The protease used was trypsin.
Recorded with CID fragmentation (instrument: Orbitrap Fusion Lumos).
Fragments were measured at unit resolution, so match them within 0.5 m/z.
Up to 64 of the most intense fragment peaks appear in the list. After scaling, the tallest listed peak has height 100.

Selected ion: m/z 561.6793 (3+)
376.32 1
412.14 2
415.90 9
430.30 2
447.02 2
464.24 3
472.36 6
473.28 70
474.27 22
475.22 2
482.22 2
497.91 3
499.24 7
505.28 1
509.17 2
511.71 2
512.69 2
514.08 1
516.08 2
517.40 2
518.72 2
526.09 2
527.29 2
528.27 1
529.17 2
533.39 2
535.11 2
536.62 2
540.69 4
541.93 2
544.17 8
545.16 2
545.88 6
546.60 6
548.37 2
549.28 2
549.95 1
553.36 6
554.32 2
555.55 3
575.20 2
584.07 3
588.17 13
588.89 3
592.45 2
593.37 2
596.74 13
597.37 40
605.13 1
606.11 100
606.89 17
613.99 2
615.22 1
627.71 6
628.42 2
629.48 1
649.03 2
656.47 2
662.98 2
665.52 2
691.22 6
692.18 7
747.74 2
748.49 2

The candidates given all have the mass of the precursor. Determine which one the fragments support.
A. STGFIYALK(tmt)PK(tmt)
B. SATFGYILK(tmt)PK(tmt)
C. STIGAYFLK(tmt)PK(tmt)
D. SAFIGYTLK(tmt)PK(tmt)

The answer is C. Matching the b and y ions to the spectrum gives 6 for A, 8 for B, 12 for C and 5 for D.

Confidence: almost certain, 99%
Identified fragments: y_2 = 473.28, y_3++ = 415.90, b_9++ = 606.11, b_9-H2O++ = 596.74, y_2 M+1 = 474.27